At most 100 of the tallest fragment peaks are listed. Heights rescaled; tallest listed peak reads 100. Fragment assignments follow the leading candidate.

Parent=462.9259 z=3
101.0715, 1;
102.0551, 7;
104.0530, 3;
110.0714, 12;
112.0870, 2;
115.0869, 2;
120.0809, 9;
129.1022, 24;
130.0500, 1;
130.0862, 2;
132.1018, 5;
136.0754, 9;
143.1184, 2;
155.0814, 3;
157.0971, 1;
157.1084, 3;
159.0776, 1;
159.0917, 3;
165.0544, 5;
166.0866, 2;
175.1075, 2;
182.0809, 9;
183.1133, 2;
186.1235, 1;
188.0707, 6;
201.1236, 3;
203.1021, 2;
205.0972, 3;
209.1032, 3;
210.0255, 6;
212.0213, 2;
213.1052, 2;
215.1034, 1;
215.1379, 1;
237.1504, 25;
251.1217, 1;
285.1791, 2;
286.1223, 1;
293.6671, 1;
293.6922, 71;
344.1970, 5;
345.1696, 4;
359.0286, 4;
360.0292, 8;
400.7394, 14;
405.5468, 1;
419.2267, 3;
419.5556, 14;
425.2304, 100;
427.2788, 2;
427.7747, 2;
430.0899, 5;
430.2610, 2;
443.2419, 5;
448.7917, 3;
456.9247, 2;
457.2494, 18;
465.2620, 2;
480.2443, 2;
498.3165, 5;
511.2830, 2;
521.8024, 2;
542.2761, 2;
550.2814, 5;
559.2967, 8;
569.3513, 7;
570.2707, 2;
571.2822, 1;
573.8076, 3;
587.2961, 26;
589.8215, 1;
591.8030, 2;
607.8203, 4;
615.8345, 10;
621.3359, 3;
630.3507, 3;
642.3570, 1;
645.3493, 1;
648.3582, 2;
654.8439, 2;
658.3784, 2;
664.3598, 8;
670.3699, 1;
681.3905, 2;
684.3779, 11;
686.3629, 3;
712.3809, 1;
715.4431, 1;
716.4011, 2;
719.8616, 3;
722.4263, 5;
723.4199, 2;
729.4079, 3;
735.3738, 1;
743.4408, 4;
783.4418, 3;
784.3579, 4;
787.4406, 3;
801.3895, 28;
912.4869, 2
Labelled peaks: 102.0551: immonium E, 104.0530: immonium M, 112.0870: immonium R-NH3, 132.1018: y_1, 285.1791: y_5-NH3^2+, 293.6922: y_5^2+, 345.1696: b_3, 400.7394: y_7^2+, 427.2788: y_3-NH3, 456.9247: precursor-H2O^3+, 457.2494: precursor-NH3^3+, 465.2620: y_8^2+, 498.3165: y_4-NH3, 521.8024: y_9^2+, 550.2814: b_10^2+, 559.2967: a_5, 569.3513: y_5-NH3, 570.2707: b_5-NH3, 587.2961: b_5, 615.8345: y_11^2+, 684.3779: y_6-NH3, 686.3629: b_6, 783.4418: y_7-NH3, 784.3579: b_7-NH3, 801.3895: b_7, 912.4869: y_8-NH3
Possible peptides:
#1 RGMIEVDAARRL (prob. 99%)
PTMs: none
Elemental formula: C57H103N21O17S
Error: -0.2 ppm
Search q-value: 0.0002
Protein match: Serine/threonine-protein kinase BRSK2 (BRSK2, Q8IWQ3)
Location: 248-259
Organism: Homo sapiens
Order not shown by the fragments: G2-M3, A8-R10

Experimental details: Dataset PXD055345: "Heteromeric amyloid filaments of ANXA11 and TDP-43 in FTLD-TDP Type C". Sample from Homo sapiens. Cleavage enzyme: chymotrypsin. For these measurements the instrument was Q Exactive Plus and fragmentation was done by HCD.